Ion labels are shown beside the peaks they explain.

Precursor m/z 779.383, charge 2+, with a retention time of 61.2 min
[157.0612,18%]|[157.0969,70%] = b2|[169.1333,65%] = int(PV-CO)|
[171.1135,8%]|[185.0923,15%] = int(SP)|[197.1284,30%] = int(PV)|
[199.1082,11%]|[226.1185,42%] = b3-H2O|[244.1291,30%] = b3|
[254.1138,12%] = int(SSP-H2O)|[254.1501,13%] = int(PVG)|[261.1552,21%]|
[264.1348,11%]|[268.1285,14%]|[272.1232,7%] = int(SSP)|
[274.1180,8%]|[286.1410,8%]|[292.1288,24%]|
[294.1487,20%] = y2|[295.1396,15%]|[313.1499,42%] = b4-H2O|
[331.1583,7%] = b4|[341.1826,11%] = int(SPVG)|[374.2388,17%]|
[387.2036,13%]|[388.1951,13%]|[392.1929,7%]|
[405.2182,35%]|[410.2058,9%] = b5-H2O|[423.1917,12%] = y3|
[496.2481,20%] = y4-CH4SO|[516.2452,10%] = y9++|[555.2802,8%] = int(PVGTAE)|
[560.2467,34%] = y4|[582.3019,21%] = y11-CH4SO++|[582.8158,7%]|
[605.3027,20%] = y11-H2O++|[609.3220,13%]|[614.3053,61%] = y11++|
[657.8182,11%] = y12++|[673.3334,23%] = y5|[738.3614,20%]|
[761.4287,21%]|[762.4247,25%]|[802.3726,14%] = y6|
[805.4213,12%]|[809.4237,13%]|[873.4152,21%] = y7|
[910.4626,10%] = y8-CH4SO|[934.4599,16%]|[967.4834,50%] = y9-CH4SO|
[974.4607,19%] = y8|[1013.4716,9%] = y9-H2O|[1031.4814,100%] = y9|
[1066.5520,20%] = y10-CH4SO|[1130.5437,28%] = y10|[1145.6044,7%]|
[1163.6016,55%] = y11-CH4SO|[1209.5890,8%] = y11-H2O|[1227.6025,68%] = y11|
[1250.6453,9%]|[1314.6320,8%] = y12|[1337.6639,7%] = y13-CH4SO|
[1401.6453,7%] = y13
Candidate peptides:
1. GVSSPVGTAELHEM(ox)K | 99%
Modifications: oxidation on M14
Chemical formula: C65H108N18O24S
Theoretical neutral mass: 1556.7505 Da
Share of listed intensity explained: 74%
Bond coverage: 12 of 14
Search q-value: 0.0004
Taxon: Cupriavidus metallidurans
Observed mass: 1556.751 Da

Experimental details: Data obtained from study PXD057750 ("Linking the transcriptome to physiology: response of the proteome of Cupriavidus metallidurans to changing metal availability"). The sample comes from Cupriavidus metallidurans CH34. Conditions of this sample: medium: Tris-buffered mineral salt medium with sodium gluconate. Proteolysis: trypsin. The peptide ions were fragmented by HCD; the mass spectrometer was Orbitrap Exploris 480.